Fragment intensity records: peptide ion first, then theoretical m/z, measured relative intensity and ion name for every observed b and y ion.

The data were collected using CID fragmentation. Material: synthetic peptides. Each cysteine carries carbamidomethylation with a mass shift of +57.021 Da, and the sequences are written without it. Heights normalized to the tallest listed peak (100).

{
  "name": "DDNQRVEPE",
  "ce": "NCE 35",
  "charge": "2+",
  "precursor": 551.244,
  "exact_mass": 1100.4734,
  "data": {"245.113": [52, "y2"], "374.156": [3, "y3"], "429.191": [1, "b7 2+"], "436.217": [2, "y7 2+"], "473.163": [4, "b4"], "477.717": [5, "b8 2+"], "629.264": [4, "b5"], "728.332": [9, "b6"], "857.375": [100, "b7"]}
}

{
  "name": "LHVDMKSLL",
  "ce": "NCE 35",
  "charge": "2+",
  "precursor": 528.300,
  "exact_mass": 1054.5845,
  "data": {"245.186": [3, "y2"], "251.150": [81, "b2"], "296.180": [2, "y5 2+"], "298.647": [1, "b5 2+"], "332.218": [4, "y3"], "350.219": [34, "b3"], "362.694": [3, "b6 2+"], "406.210": [6, "b7 2+"], "460.313": [5, "y4"], "462.752": [42, "b8 2+"], "465.246": [13, "b4"], "471.758": [76, "y8 2+"], "591.353": [17, "y5"], "596.286": [15, "b5"], "706.380": [37, "y6"], "724.381": [15, "b6"], "805.449": [100, "y7"], "811.413": [5, "b7"], "924.497": [5, "b8"], "942.508": [1, "y8"]}
}

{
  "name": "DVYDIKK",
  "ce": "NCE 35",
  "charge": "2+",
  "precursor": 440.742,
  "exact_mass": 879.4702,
  "data": {"147.113": [3, "y1"], "215.103": [21, "b2"], "275.208": [2, "y2"], "333.695": [10, "y5 2+"], "378.166": [3, "b3"], "383.229": [26, "y6 2+"], "388.292": [12, "y3"], "493.193": [8, "b4"], "503.319": [14, "y4"], "606.277": [4, "b5"], "666.382": [100, "y5"]}
}